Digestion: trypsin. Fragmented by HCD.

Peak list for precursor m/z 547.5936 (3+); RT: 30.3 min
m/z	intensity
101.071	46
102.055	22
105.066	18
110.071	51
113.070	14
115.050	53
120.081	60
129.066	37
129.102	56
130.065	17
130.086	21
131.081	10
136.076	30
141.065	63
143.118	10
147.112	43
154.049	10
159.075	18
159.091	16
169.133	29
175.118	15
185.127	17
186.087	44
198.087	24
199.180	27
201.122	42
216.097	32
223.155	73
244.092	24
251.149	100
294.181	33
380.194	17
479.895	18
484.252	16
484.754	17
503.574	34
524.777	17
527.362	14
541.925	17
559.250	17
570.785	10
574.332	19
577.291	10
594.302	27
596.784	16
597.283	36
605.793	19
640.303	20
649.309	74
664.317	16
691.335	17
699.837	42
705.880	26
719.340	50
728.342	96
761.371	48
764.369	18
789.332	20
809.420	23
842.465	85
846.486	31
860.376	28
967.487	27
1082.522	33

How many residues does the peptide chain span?
A total of 16 residues.

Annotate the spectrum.
  147.112 y1 +K
  294.181 y2 +F
  594.302 y4 +NW
  809.420 y6 +SK
  967.487 y8 +GT
  484.252 y8++
  1082.522 y9 +D
  605.793 y10++ +Q
  649.309 y11++ +S
  699.837 y12++ +T
  728.342 y13++ +G
  115.050 b2 +GG
  186.087 b3 +A
  559.250 b7
  129.102 y1-H2O
  130.086 y1-NH3
  596.784 y10-H2O++
  597.283 y10-NH3++
  640.303 y11-H2O++
  719.340 y13-H2O++
  101.071 Q immonium
  120.081 F immonium
  159.091 W immonium
  484.754 y8++ iso1

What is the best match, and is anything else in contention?
1. GGAGTSQDGTSKNWFK | 0.99

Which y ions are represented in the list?
y1, y2, y4, y6, y8, y9, y10, y11, y12 and y13.

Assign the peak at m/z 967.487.
The signal at m/z 967.487 is annotated y8: the last 8 residues (GTSKNWFK), charge 1+.

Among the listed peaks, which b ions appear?
b2, b3 and b7.